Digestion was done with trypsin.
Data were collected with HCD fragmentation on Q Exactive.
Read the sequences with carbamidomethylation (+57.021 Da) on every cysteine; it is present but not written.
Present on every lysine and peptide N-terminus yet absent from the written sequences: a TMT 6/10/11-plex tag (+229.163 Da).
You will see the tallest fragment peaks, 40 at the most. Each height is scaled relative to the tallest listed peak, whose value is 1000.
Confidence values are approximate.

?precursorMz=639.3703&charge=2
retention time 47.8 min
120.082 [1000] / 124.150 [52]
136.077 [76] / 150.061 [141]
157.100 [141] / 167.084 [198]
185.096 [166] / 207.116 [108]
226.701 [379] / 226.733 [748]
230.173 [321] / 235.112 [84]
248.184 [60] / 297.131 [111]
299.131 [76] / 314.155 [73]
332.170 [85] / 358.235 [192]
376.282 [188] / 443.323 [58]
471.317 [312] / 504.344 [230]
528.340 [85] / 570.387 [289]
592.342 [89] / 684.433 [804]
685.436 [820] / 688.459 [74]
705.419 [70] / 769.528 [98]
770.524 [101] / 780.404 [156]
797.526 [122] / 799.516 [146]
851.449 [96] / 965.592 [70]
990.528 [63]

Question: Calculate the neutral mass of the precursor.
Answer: It is 1276.726 Da, since (m/z − 1.00728) × 2 gives that value.

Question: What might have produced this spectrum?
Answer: QLVNIPSFM
Match probability: 0.99

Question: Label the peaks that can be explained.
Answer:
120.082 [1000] [Imm-F] / 124.150 [52] [?]
136.077 [76] [?] / 150.061 [141] [y1]
157.100 [141] [?] / 167.084 [198] [?]
185.096 [166] [?] / 207.116 [108] [?]
226.701 [379] [?] / 226.733 [748] [?]
230.173 [321] [tag ion] / 235.112 [84] [?]
248.184 [60] [?] / 297.131 [111] [y2]
299.131 [76] [?] / 314.155 [73] [int PSF-H2O]
332.170 [85] [int PSF] / 358.235 [192] [b1]
376.282 [188] [?] / 443.323 [58] [a2]
471.317 [312] [b2] / 504.344 [230] [?]
528.340 [85] [?] / 570.387 [289] [b3]
592.342 [89] [?] / 684.433 [804] [b4]
685.436 [820] [?] / 688.459 [74] [?]
705.419 [70] [?] / 769.528 [98] [a5]
770.524 [101] [?] / 780.404 [156] [?]
797.526 [122] [b5] / 799.516 [146] [?]
851.449 [96] [?] / 965.592 [70] [?]
990.528 [63] [?]

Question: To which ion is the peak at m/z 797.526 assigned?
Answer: mz=797.526; ion=b5; description=the first 5 residues (QLVNI), charge 1+